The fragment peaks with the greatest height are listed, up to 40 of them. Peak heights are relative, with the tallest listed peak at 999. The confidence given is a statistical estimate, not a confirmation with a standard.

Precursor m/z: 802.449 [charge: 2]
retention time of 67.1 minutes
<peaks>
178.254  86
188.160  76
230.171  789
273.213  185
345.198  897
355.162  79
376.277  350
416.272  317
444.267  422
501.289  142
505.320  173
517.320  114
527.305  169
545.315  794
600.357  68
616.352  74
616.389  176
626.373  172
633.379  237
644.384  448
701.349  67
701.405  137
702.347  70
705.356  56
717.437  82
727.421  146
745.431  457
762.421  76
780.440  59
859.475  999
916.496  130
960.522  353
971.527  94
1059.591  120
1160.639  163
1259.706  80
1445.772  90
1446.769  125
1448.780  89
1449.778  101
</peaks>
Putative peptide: [TMT6plex]-DVTVTPEQEK[TMT6plex]
ID confidence: 90%
Modified residues: a TMT 6/10/11-plex tag on the N-terminus and a TMT 6/10/11-plex tag on K10
Formula: C64[13C]8H120N14[15N]2O24
Monoisotopic mass: 1602.8870 Da
Bonds covered: 9 of 9
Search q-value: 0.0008
Protein: peptidylprolyl isomerase (Dhaf_0132, B8FZB8)
Location: 147-156
Protein's organism: Desulfitobacterium hafniense
Assignments: tag ion (230.171), b1 (345.198), int PEQ (355.162), y1 (376.277), a2 (416.272), b2 (444.267), y2 (505.320), a3 (517.320), b3-H2O (527.305), b3 (545.315), y3-NH3 (616.352), a4 (616.389), b4-H2O (626.373), y3 (633.379), b4 (644.384), a5 (717.437), b5-H2O (727.421), b5 (745.431), y4 (762.421), y5 (859.475), y6 (960.522), b7 (971.527), y7 (1059.591), y8 (1160.639), y9 (1259.706)

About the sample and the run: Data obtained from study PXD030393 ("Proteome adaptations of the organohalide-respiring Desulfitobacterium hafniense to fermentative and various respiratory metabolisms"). The sample material stems from Desulfitobacterium hafniense DCB-2. Recorded for this sample: strain: DCB-2; material: cells; extract: OFF-Gel peptide fraction; fraction: 01. Proteins were subjected to digestion with trypsin. Peptides were fragmented with HCD and the spectra were recorded on Orbitrap Fusion Lumos.